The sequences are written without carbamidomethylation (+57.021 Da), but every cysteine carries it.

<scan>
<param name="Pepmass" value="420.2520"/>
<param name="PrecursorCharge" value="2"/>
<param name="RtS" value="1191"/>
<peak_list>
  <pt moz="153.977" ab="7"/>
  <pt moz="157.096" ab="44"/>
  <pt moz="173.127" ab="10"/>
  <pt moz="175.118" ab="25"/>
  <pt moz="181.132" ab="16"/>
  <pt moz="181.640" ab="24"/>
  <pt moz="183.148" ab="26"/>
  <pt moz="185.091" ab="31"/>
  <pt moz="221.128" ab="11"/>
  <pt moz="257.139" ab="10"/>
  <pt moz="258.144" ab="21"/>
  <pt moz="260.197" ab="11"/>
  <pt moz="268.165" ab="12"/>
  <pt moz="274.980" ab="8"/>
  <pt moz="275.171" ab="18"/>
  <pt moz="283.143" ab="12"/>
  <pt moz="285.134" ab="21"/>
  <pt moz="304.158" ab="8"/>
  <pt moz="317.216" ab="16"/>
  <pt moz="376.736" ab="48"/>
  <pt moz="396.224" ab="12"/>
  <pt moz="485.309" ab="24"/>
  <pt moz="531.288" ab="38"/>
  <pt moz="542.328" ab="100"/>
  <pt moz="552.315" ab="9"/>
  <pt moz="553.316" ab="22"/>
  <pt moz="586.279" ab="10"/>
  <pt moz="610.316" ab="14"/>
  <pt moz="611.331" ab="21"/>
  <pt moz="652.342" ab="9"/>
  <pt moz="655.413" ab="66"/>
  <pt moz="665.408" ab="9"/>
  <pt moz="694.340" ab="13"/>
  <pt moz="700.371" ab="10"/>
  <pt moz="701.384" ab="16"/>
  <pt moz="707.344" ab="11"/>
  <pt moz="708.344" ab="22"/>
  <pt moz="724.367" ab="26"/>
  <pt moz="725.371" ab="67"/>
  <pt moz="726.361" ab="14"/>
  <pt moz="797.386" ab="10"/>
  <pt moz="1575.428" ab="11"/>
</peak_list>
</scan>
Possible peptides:
  SPLGPLQK (confidence 99%)
Modified residues: none; Elemental formula: C38H66N10O11; Matched intensity: 41%; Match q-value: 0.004; Source protein: NADPH-dependent alpha-keto amide reductase (YDL124W, Q07551); Position in protein: 208-215; Species: Saccharomyces cerevisiae; Specificity: one end was not made by the enzyme; Order not shown by the fragments: P5-L6, Q7-K8
Peak assignments:
542.328	y5
655.413	y6
376.736	y7^2
157.096	a2
185.091	b2
485.309	y4
258.144	y2-NH3
275.171	y2
396.224	internal GPLQ
268.165	internal PLG

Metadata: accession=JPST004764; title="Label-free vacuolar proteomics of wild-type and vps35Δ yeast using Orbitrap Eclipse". The sample was prepared from Saccharomyces cerevisiae. Sample conditions: strain: BY4741; material: isolated vacuoles; genotype: wild type; time: stationary phase. Proteins were digested with trypsin. Spectra were acquired by HCD fragmentation; the instrument was Orbitrap Eclipse.